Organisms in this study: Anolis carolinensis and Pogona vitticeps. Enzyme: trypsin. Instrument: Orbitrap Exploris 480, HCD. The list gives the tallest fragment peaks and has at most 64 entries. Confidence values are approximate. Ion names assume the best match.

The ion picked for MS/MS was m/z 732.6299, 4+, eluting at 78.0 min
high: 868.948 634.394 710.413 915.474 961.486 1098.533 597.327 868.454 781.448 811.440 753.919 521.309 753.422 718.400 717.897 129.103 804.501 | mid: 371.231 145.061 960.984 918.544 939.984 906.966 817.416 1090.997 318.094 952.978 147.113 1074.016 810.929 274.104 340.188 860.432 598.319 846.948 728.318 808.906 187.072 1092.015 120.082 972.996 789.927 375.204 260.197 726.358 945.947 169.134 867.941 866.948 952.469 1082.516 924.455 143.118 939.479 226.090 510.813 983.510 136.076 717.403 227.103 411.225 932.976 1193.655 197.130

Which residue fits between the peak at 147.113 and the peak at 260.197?
Delta = 113.084; match: leucine or isoleucine (L/I) (residue mass 113.084).

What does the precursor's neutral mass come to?
2926.490 Da, calculated as (m/z − 1.00728) × 4.

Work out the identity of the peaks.
y1 at 147.113; y2 at 260.197; y4 at 521.309; y5 at 634.394; y7 at 804.501; y8 at 918.544; y11 at 1193.655; y15++ at 817.416; y16++ at 866.948; y17++ at 915.474; y18++ at 972.996; y20++ at 1074.016; b3 at 371.231; b5 at 597.327; b6 at 710.413; b7 at 781.448; b9 at 983.510; b10 at 1098.533; b21++ at 1090.997; y1-H2O at 129.103; y15-NH3++ at 808.906; y17-NH3++ at 906.966; b18-H2O++ at 945.947; int(PV-CO) at 169.134; int(PV) at 197.130; int(EP) at 227.103; int(ASD) at 274.104; int(SDD) at 318.094; int(IEP) at 340.188; int(INF) at 375.204; int(PELA) at 411.225; F immonium at 120.082

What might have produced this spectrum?
KIEPELASDDPVTSHDSSTNGLINFIK
Match confidence: 0.90
Alternatives: nothing close

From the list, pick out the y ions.
y1, y2, y4, y5, y7, y8, y11, y15, y16, y17, y18 and y20.

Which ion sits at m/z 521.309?
m/z 521.309 represents y4, namely the last 4 residues (NFIK), charge 1+.

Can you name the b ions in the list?
b3, b5, b6, b7, b9, b10 and b21.